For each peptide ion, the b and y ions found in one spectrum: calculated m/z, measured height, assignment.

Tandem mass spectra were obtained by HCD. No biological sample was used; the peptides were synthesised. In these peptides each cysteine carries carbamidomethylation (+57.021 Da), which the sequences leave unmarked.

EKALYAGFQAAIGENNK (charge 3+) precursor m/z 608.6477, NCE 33
x=147.113 y=16 <y1>, x=258.145 y=7 <b2>, x=261.156 y=11 <y2>, x=329.182 y=7 <b3>, x=337.677 y=3 <y6^2>, x=367.198 y=3 <b7^2>
x=375.199 y=16 <y3>, x=440.732 y=4 <b8^2>, x=442.266 y=4 <b4>, x=504.241 y=10 <y4>, x=504.761 y=4 <b9^2>, x=540.280 y=6 <b10^2>
x=561.263 y=100 <y5>, x=605.329 y=3 <b5>, x=674.347 y=58 <y6>, x=676.366 y=7 <b6>, x=733.388 y=23 <b7>, x=745.384 y=43 <y7>
x=816.421 y=41 <y8>, x=880.456 y=14 <b8>, x=944.480 y=7 <y9>, x=1008.515 y=5 <b9>, x=1150.589 y=5 <b11>

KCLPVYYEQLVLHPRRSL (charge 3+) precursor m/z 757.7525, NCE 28
x=132.102 y=1 <y1>, x=219.134 y=1 <y2>, x=289.133 y=9 <b2>, x=375.235 y=1 <y3>, x=402.217 y=12 <b3>, x=609.875 y=3 <y10^2>
x=628.389 y=1 <y5>, x=674.396 y=1 <y11^2>, x=755.928 y=4 <y12^2>, x=837.460 y=10 <y13^2>, x=886.994 y=4 <y14^2>, x=935.520 y=100 <y15^2>
x=992.062 y=29 <y16^2>, x=1072.078 y=33 <y17^2>

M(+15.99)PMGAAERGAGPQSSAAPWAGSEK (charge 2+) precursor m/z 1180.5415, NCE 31
x=147.113 y=4 <y1>, x=245.095 y=4 <b2>, x=363.187 y=8 <y3>, x=376.136 y=3 <b3>, x=420.209 y=31 <y4>, x=491.246 y=35 <y5>
x=504.194 y=4 <b5>, x=677.325 y=7 <y6>, x=758.338 y=4 <b16^2>, x=774.378 y=100 <y7>, x=793.856 y=12 <b17^2>, x=845.415 y=21 <y8>
x=860.375 y=2 <b8>, x=916.452 y=7 <y9>, x=970.941 y=3 <b20^2>, x=988.434 y=5 <b10>, x=992.977 y=5 <y21^2>, x=1003.484 y=6 <y10>
x=1045.455 y=4 <b11>, x=1058.497 y=6 <y22^2>, x=1090.516 y=5 <y11>, x=1107.024 y=9 <y23^2>, x=1270.567 y=5 <b13>, x=1315.628 y=5 <y13>
x=1372.649 y=5 <y14>, x=1500.708 y=5 <y16>, x=1515.668 y=8 <b16>, x=1586.705 y=34 <b17>, x=1940.874 y=3 <b20>, x=1984.947 y=3 <y21>

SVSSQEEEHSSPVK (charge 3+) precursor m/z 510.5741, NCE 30
x=147.113 y=13 <y1>, x=187.108 y=30 <b2>, x=246.181 y=1 <y2>, x=274.140 y=2 <b3>, x=343.234 y=9 <y3>, x=430.266 y=6 <y4>
x=489.230 y=1 <b5>, x=517.298 y=9 <y5>, x=521.246 y=5 <y9^2>, x=585.275 y=10 <y10^2>, x=628.791 y=18 <y11^2>, x=654.357 y=7 <y6>
x=672.307 y=100 <y12^2>, x=783.400 y=7 <y7>, x=912.442 y=10 <y8>, x=1041.485 y=15 <y9>, x=1169.543 y=3 <y10>

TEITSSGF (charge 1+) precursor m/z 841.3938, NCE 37
x=166.086 y=16 <y1>, x=223.108 y=15 <y2>, x=231.098 y=100 <b2>, x=310.140 y=7 <y3>, x=344.182 y=10 <b3>, x=397.172 y=2 <y4>
x=445.229 y=4 <b4>, x=498.219 y=1 <y5>, x=532.261 y=1 <b5>

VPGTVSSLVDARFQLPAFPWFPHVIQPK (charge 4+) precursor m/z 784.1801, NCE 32
x=147.113 y=5 <y1>, x=197.128 y=16 <b2>, x=244.166 y=42 <y2>, x=254.150 y=5 <b3>, x=355.198 y=31 <b4>, x=361.221 y=26 <y6^2>
x=372.224 y=8 <y3>, x=409.748 y=85 <y7^2>, x=454.266 y=11 <b5>, x=483.282 y=17 <y8^2>, x=485.308 y=15 <y4>, x=521.954 y=2 <y13^3>
x=541.298 y=3 <b6>, x=576.322 y=9 <y9^2>, x=584.377 y=15 <y5>, x=624.848 y=52 <y10^2>, x=628.330 y=2 <b7>, x=698.382 y=11 <y11^2>
x=703.391 y=1 <y17^3>, x=721.436 y=13 <y6>, x=727.070 y=16 <y18^3>, x=729.391 y=12 <b14^2>, x=741.414 y=6 <b8>, x=765.413 y=4 <y19^3>
x=782.427 y=9 <y13^2>, x=785.933 y=22 <b15^2>, x=798.435 y=3 <y20^3>, x=818.488 y=100 <y7>, x=834.459 y=3 <b16^2>, x=840.483 y=2 <b9>
x=850.781 y=2 <b23^3>, x=869.978 y=32 <b17^2>, x=894.151 y=7 <y23^3>, x=943.512 y=25 <b18^2>, x=955.509 y=8 <b10>, x=965.557 y=23 <y8>
x=1026.547 y=2 <b11>, x=1085.078 y=4 <b20^2>, x=1090.102 y=2 <y18^2>, x=1147.615 y=3 <y19^2>, x=1151.636 y=9 <y9>, x=1158.612 y=2 <b21^2>
x=1248.689 y=22 <y10>, x=1340.724 y=2 <y23^2>, x=1395.757 y=2 <y11>, x=1563.847 y=2 <y13>, x=1570.859 y=4 <b15>

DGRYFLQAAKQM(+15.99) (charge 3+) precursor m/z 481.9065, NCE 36
x=166.053 y=15 <y1>, x=173.056 y=1 <b2>, x=246.614 y=1 <b4^2>, x=247.126 y=2 <y4^2>, x=282.644 y=3 <y5^2>, x=294.112 y=40 <y2>
x=320.148 y=9 <b5^2>, x=329.157 y=20 <b3>, x=346.673 y=1 <y6^2>, x=376.690 y=9 <b6^2>, x=403.215 y=1 <y7^2>, x=422.207 y=40 <y3>
x=440.719 y=3 <b7^2>, x=476.750 y=1 <y8^2>, x=492.220 y=19 <b4>, x=493.244 y=49 <y4>, x=564.281 y=61 <y5>, x=639.289 y=100 <b5>
x=639.833 y=1 <b11^2>, x=692.340 y=8 <y6>, x=752.373 y=42 <b6>, x=805.424 y=1 <y7>, x=880.431 y=7 <b7>, x=951.468 y=1 <b8>
x=1022.505 y=1 <b9>